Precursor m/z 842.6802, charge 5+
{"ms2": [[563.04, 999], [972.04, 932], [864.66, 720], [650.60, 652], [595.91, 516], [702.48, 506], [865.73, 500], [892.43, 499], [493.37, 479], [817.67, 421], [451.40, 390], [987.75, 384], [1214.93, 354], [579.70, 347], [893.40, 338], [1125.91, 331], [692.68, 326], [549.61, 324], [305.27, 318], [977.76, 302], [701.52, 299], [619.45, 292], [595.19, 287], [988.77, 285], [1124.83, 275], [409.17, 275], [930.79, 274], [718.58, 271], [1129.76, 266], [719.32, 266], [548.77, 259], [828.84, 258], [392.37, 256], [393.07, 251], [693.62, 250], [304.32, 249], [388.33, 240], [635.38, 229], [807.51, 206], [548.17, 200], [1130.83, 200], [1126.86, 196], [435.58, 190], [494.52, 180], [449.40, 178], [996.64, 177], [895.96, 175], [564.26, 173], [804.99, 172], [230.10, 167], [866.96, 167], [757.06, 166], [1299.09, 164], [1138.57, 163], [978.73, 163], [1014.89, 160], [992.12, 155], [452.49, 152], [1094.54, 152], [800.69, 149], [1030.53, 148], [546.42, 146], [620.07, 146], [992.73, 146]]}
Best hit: (+304.21)-TSPQVLGHILK(+304.21)PGTTESGALSLDPSHIGDLQK(+304.21) [near certain]
Mass error: +0.5 ppm
Bonds covered: 15 of 31
Protein: FMR1-interacting protein NUFIP2 (Nufip2, Q5F2E7)
Residues: 569-600
Organism: Mus musculus
Neutral mass: 4208.365 Da
Order taken from the database: T1-S2, P3-Q4, L10-K11, P12-A19, S21-H26, G28-D29
Ion assignments: 451.40 y1+ | 579.70 y2+ | 692.68 y3+ | 864.66 y5+ | 977.76 y6+ | 493.37 b2+ | 718.58 b4+ | 817.67 b5+ | 930.79 b6+ | 987.75 b7+ | 1124.83 b8+ | 563.04 b8++ | 619.45 b9++ | 892.43 b11++ | 828.84 b19+++ | 1299.09 b20++ | 701.52 b4-NH3+ | 800.69 b5-NH3+ | 807.51 y4+ or y12++ | 1125.91 b16-H2O++ or y27-H2O+++ | 452.49 y1+ 13C | 494.52 b2+ 13C | 865.73 y5+ 13C | 978.73 y6+ 13C | 988.77 b7+ 13C

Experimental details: Material from Mus musculus was analysed. The study compares seven quantitative proteomics strategies (label-free DDA, BoxCar, DIA, and several TMTpro methods including MS2, SPS-MS3, real-time search and complementary ion quantification) on cerebellum from wild type and Fmr1 knockout mice, a model of Fragile X Syndrome. Four biological replicates per genotype, each pooled from three mice, were prepared. In TMT runs all samples of both genotypes are multiplexed in one run. Conditions of this sample: material: cerebellum; tmt mix: wild type and Fmr1 knockout. The protease here was trypsin. The instrument was Orbitrap Eclipse, and the fragmentation method was HCD. Low-resolution MS/MS; allow 0.5 m/z on fragment masses.